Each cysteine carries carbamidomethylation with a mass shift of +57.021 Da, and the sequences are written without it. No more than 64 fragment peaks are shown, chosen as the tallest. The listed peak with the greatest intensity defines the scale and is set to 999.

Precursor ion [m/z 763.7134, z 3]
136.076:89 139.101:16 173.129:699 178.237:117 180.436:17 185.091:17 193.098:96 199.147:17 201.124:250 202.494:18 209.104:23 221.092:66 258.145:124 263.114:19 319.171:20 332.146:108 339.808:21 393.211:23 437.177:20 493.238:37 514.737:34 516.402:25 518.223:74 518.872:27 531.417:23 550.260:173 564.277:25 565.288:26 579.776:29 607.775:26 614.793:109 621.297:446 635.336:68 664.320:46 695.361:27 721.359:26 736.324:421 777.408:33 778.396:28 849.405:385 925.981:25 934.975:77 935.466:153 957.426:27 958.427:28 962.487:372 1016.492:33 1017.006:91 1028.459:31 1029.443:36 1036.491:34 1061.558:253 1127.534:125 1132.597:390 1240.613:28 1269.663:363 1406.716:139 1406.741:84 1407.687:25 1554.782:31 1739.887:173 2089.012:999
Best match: SLGYESVFHHAVIIDAGSSGSR (99%)
Mods: none; Elemental formula: C100H153N29O33; Bond coverage: 15 of 21; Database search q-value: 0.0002; Precursor neutral mass: 2288.118 Da; Order not fixed by the main ion series: S1-L2, S6-F8, G20-R22
Fragment ions:
m/z 319.17: y3+ +GSR
m/z 493.24: y5+ +SS
m/z 621.30: y7+ +AG
m/z 736.32: y8+ +D
m/z 849.41: y9+ +I
m/z 962.49: y10+ +I
m/z 1061.56: y11+ +V
m/z 1132.60: y12+ +A
m/z 1269.66: y13+ +H
m/z 635.34: y13++
m/z 1406.72: y14+ +H
m/z 934.98: y18++
m/z 1016.49: y19++ +Y
m/z 2089.01: y20+ +G
m/z 201.12: b2+ +SL
m/z 258.15: b3+ +G
m/z 550.26: b5+ +YE
m/z 614.79: b11++
m/z 664.32: b12++ +V
m/z 777.41: b14++ +II
m/z 1739.89: b16+ +DA
m/z 1036.49: y20-NH3++
m/z 173.13: a2+
m/z 193.10: internal GY-CO
m/z 209.10: internal HA
m/z 221.09: internal GY
m/z 136.08: imm(Y)

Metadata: The study covers Spodoptera frugiperda and Trichoplusia ni. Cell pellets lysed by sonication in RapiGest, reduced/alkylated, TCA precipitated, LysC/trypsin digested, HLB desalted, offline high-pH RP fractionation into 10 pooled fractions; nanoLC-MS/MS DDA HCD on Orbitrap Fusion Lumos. Conditions of this sample: strain: High Five; material: cells; extract: tryptic peptides, high pH reversed-phase prefractionated; method: MaxQuant Andromeda peak list, HCD FTMS. The proteins underwent trypsin digestion. Charge deconvolution was applied to those fragments whose charge was readable.